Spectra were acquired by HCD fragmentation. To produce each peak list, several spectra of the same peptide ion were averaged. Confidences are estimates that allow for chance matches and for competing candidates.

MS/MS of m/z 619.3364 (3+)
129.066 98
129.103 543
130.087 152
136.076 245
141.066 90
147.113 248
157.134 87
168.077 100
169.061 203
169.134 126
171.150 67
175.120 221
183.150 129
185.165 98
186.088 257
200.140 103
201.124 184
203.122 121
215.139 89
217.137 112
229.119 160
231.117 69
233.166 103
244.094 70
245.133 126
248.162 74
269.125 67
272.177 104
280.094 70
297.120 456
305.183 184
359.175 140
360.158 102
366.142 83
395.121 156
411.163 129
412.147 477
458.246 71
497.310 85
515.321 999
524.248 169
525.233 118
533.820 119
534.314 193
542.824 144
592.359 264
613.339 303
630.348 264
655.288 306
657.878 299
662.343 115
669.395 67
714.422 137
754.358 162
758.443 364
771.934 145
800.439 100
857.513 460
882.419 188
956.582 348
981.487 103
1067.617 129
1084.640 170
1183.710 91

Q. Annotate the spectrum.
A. 129.103 is y1-H2O; 130.087 is y1-NH3; 147.113 is y1; 168.077 is b2-H2O; 169.061 is b2-NH3; 186.088 is b2; 201.124 is y4-NH3 2+; 203.122 is internal MV-CO; 217.137 is internal LM-CO; 229.119 is internal DL; 231.117 is internal MV; 244.094 is internal QD; 245.133 is internal LM; 248.162 is y2; 297.120 is b3-NH3; 305.183 is y3; 359.175 is internal MVQ; 360.158 is internal DLM; 411.163 is b4-H2O; 412.147 is b4-NH3; 458.246 is internal MVQV; 497.310 is y5-H2O; 515.321 is y5; 524.248 is b5-H2O; 525.233 is b5-NH3; 533.820 is y10-H2O 2+; 534.314 is y10-NH3 2+; 542.824 is y10 2+; 592.359 is y11 2+; 613.339 is precursor-H2O 3+; 630.348 is y6; 655.288 is b6-H2O; 657.878 is y12 2+; 662.343 is b12-H2O 2+; 714.422 is y13 2+; 754.358 is b7-H2O; 758.443 is y7; 771.934 is y14 2+; 857.513 is y8; 882.419 is b8-H2O; 956.582 is y9; 981.487 is b9-H2O; 1067.617 is y10-NH3; 1084.640 is y10; 1183.710 is y11

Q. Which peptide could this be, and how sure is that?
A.
* QGQDLMVQVVKDPLGTK: confident